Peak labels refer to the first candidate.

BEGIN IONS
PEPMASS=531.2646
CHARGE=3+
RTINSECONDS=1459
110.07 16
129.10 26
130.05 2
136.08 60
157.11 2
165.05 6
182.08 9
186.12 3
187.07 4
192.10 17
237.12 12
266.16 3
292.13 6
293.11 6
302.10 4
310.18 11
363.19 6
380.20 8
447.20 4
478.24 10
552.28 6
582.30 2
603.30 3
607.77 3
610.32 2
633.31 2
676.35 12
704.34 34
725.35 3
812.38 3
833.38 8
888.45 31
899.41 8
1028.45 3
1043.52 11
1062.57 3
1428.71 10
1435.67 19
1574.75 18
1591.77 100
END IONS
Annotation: immonium H 110.07 | immonium Y 136.08 | y1 182.08 | y2-H2O 292.13 | y2-NH3 293.11 | y5²⁺ 380.20 | y3 447.20 | b4 478.24 | y4 603.30 | b10-NH3²⁺ 633.31 | a6 676.35 | b6 704.34 | b7 833.38 | y6 888.45 | y11 1435.67 | precursor 1591.77
Sequence: RSFSPEERRHQY [almost certain, 99%]
Monoisotopic mass: 1590.7651 Da
Measured neutral mass: 1590.772 Da
Stretches of unproven order: S2-S4, P5-E6, H10-Q11

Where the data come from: Species sampled: Homo sapiens. Experimental condition: extract: MHC class I immunoprecipitated peptides. The experiment did not involve protease digestion of the sample. Instrument: orbitrap.